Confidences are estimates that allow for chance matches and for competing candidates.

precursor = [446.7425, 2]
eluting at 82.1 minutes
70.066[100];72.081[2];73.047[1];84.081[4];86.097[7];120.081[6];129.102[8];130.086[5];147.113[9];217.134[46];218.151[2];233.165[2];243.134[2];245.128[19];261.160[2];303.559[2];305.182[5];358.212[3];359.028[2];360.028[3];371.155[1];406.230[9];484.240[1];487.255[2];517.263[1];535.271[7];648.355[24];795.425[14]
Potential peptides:
1. PFIETSAK 50%
2. PFLETSAK 50%
Leucine and isoleucine cannot be told apart here.
Measured neutral mass: 891.470 Da
Annotation (best match): immonium P (70.066), immonium K-NH3 (84.081), immonium L/I (86.097), immonium F (120.081), y1-H2O (129.102), y1-NH3 (130.086), y1 (147.113), a2 (217.134), y2 (218.151), internal-FI-CO (233.165), internal-IE (243.134), b2 (245.128), internal-FI (261.160), y3 (305.182), b3 (358.212), y4 (406.230), b4 (487.255), y5-H2O (517.263), y5 (535.271), y6 (648.355), y7 (795.425)

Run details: Source species: Bos taurus. Recorded for this sample: strain: German Holstein; material: kidney cortex and medulla; medium: total mixed ration, 15% crude protein. The digesting enzyme was trypsin. Which instrument? Q Exactive HF.